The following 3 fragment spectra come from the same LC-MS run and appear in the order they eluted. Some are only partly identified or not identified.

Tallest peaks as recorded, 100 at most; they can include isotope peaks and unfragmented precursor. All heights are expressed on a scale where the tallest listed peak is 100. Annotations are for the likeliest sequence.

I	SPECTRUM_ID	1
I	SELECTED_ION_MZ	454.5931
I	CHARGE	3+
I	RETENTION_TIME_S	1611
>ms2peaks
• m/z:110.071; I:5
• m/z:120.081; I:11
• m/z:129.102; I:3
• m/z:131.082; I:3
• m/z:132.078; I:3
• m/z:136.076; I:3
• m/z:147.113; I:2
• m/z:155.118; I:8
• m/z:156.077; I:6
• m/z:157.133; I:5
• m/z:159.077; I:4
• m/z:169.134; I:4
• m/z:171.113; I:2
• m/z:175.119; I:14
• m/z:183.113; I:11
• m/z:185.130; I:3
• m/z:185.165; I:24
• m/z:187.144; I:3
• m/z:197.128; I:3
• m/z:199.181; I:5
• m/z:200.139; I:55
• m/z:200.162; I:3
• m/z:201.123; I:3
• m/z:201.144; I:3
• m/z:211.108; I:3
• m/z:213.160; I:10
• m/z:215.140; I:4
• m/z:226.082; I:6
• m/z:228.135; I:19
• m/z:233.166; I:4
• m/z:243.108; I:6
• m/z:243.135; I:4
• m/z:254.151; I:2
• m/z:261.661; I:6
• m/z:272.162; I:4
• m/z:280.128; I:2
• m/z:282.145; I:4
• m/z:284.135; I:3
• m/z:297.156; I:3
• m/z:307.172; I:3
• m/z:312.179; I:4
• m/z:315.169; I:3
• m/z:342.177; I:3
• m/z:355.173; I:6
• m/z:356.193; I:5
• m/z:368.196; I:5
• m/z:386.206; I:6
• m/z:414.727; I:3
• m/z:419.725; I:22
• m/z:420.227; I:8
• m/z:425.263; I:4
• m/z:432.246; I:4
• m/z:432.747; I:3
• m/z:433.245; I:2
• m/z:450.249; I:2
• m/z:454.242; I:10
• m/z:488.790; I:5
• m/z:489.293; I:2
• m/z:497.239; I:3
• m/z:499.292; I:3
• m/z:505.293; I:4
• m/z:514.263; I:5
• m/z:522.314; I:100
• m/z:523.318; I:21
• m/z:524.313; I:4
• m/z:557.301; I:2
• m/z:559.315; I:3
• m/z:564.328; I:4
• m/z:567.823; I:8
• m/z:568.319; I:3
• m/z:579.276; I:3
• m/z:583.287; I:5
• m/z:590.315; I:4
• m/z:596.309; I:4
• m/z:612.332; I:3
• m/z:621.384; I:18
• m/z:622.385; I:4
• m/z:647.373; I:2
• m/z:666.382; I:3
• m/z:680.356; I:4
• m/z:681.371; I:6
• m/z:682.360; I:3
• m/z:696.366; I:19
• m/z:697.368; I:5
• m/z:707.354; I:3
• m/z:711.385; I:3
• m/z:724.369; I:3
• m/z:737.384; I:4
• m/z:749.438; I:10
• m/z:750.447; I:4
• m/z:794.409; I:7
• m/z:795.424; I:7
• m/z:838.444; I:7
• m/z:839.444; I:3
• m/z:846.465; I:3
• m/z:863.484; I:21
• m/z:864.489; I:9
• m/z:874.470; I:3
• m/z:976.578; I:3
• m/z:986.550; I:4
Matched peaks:
175.119 y_1
312.179 y_2
425.263 y_3
522.314 y_4
261.661 y_4 2+
621.384 y_5
749.438 y_6
863.484 y_7
432.246 y_7 2+
976.578 y_8
488.790 y_8 2+
524.313 y_9 2+
567.823 y_10 2+
228.135 b_2
315.169 b_3
386.206 b_4
499.292 b_5
505.293 y_4-NH3
846.465 y_7-NH3
559.315 y_10-NH3 2+
211.108 b_2-NH3
297.156 b_3-H2O
368.196 b_4-H2O
596.309 b_6-NH3
724.369 b_7-NH3
200.139 a_2
131.082 int SA-CO
157.133 int AI-CO
159.077 int SA
169.134 int VP-CO
183.113 int LS-H2O
185.130 int AI
197.128 int VP
201.123 int LS
243.108 int NQ
254.151 int LSA-H2O
272.162 int LSA
342.177 int NQV
356.193 int INQ
110.071 H immonium
201.144 a_2 iso1
432.747 y_7 2+ iso1
433.245 y_7 2+ iso2
489.293 y_8 2+ iso1
523.318 y_4 iso1
622.385 y_5 iso1
750.447 y_6 iso1
864.489 y_7 iso1
Plausible peptides:
- NLSAINQVPLHR | 99%
Molecular formula: C59H100N20O17
Backbone bonds with an ion: 10 of 11

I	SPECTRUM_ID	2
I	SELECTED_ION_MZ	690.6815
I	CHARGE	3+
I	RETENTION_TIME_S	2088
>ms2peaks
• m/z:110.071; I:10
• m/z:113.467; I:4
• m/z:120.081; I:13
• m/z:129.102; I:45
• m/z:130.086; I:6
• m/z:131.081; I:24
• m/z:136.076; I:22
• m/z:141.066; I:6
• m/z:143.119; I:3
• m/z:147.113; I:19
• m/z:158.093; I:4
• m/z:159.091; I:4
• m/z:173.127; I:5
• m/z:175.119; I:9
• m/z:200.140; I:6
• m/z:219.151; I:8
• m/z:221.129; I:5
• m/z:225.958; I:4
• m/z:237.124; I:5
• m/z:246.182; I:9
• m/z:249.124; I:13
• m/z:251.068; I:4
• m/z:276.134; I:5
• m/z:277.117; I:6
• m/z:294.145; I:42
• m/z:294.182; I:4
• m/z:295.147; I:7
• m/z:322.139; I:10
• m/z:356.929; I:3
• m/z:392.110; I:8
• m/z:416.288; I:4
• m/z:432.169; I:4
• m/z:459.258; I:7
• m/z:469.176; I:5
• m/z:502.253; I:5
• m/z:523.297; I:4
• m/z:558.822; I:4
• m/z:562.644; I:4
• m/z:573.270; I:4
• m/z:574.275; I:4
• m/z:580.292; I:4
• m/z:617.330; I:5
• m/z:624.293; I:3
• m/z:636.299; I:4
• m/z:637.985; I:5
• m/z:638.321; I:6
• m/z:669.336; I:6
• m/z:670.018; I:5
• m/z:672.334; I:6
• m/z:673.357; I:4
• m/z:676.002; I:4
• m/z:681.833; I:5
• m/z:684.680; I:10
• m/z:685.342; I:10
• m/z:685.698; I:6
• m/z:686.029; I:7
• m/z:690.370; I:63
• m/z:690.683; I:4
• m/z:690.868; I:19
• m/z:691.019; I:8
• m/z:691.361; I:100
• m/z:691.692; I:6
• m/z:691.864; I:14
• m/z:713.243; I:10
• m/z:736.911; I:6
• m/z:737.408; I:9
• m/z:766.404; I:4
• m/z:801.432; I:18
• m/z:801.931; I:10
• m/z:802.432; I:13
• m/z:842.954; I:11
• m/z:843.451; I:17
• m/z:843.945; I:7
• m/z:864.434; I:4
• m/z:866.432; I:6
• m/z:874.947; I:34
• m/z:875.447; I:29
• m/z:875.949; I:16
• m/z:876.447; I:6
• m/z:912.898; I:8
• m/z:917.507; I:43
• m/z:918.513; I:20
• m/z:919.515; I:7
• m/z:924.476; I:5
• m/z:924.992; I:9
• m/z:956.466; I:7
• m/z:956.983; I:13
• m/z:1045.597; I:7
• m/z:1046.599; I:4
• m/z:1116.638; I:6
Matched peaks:
147.113 y_1
246.182 y_2
173.127 y_3 2+
416.288 y_4
917.507 y_8
459.258 y_8 2+
1045.597 y_9
523.297 y_9 2+
1116.638 y_10
558.822 y_10 2+
736.911 y_13 2+
801.432 y_14 2+
874.947 y_15 2+
956.466 y_16 2+
637.985 y_16 3+
322.139 b_2
469.176 b_3
713.243 b_5
129.102 y_1-H2O
130.086 y_1-NH3
866.432 y_15-NH3 2+
924.476 y_16-CH4SO 2+
131.081 a_1
294.145 a_2
684.680 prec-H2O 3+
690.683 prec 3+
200.140 int AK
249.124 int EF-CO
276.134 int FQ
277.117 int EF
392.110 int M[Oxidation]ED
573.270 int PEFQA
672.334 int PEFQAV
120.081 F immonium
136.076 Y immonium
295.147 a_2 iso1
638.321 y_16 3+ iso1
691.019 prec 3+ iso1
737.408 y_13 2+ iso1
801.931 y_14 2+ iso1
802.432 y_14 2+ iso2
875.447 y_15 2+ iso1
875.949 y_15 2+ iso2
876.447 y_15 2+ iso3
918.513 y_8 iso1
919.515 y_8 iso2
1046.599 y_9 iso1
Plausible peptides:
- [Carbamidomethyl]-TYM[Oxidation]EDLQAKPEFQAVVK | 80%
- something unlisted | 20%

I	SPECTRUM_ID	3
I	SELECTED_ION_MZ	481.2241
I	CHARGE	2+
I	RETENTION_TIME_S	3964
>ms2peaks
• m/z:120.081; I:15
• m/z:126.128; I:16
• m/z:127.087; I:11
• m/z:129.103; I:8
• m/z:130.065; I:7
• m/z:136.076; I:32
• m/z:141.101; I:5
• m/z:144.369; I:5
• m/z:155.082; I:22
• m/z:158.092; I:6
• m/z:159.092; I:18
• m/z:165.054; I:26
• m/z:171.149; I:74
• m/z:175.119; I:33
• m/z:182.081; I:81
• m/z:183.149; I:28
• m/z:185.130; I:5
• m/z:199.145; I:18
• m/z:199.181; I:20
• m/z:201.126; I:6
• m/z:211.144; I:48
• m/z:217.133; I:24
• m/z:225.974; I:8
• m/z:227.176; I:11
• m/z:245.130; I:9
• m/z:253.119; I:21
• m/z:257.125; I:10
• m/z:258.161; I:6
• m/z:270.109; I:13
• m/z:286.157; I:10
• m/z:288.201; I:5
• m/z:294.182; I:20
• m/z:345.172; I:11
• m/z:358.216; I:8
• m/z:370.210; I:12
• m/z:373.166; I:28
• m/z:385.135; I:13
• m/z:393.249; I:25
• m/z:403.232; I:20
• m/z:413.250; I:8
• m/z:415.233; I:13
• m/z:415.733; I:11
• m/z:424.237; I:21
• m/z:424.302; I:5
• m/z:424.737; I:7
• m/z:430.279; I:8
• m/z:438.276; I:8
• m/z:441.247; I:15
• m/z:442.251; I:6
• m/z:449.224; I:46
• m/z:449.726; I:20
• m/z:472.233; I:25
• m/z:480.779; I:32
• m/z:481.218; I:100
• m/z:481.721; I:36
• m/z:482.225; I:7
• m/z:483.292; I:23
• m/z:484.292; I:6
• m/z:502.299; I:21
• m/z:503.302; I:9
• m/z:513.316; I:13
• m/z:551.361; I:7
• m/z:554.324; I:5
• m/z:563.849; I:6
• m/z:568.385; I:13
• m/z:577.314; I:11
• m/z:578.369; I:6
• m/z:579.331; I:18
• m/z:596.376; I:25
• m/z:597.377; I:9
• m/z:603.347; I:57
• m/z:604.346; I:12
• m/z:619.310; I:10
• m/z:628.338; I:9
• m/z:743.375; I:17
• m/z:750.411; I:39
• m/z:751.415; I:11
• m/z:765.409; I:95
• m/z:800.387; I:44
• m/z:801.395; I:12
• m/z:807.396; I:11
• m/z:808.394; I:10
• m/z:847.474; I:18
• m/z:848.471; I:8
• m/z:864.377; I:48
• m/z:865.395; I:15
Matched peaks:
175.119 y_1
288.201 y_2
430.279 y_4
577.314 y_5
155.082 b_2
270.109 b_3
385.135 b_4
158.092 y_1-NH3
413.250 y_4-NH3
513.316 y_5-CH4SO
628.338 y_6-CH4SO
743.375 y_7-CH4SO
800.387 y_8-CH4SO
127.087 a_2
449.224 prec-CH4SO 2+
449.726 prec-CH4SO 2+ iso1
801.395 y_8-CH4SO iso1
Plausible peptides:
- PGDDM[Oxidation]AALR | 90%
Molecular formula: C38H64N12O15S
Backbone bonds with an ion: 6 of 8

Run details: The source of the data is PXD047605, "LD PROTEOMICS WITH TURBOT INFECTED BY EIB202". The sample originates from Scophthalmus maximus. Liver homogenised in sucrose buffer, lipid droplets purified by ultracentrifugation and washing, proteins extracted; 4D label-free LC-MS/MS on Q Exactive HF. Digested with trypsin. Acquired on Q Exactive HF with HCD.